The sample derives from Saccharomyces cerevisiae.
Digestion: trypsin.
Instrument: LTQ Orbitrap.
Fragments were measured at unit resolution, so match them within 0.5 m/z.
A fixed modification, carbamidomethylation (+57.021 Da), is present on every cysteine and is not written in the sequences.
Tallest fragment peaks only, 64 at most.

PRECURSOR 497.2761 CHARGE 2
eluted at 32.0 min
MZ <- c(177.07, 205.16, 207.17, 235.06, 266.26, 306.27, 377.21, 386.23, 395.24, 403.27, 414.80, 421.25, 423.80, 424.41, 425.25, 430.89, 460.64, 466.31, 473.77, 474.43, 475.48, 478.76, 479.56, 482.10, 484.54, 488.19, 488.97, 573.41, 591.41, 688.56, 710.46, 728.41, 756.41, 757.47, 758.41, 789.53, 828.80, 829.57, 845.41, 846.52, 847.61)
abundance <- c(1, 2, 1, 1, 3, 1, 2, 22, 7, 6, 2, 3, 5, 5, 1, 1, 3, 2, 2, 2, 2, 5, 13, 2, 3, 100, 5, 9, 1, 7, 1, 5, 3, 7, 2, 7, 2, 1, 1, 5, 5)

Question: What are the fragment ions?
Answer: 266.26 = y2 +LK[Label:13C(6)]; 573.41 = y5 +AVH; 688.56 = y6 +D; 789.53 = y7 +T; 395.24 = y7(2+); 846.52 = y8 +G; 423.80 = y8(2+); 205.16 = b2 +FG; 421.25 = b4 +TD; 728.41 = b7 +AVH; 386.23 = y3-NH3 or y7-H2O(2+); 488.19 = precursor-H2O(2+)

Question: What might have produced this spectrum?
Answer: {"FGTDAVHLK[Label:13C(6)]": "near certain, 99%"}

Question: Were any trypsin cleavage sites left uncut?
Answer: No, none.

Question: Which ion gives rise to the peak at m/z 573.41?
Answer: m/z 573.41 is due to y5, that is, the last 5 residues (AVHLK), charge 1+.

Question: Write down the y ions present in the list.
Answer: y2, y5, y6, y7 and y8.

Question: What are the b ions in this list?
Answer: b2, b4 and b7.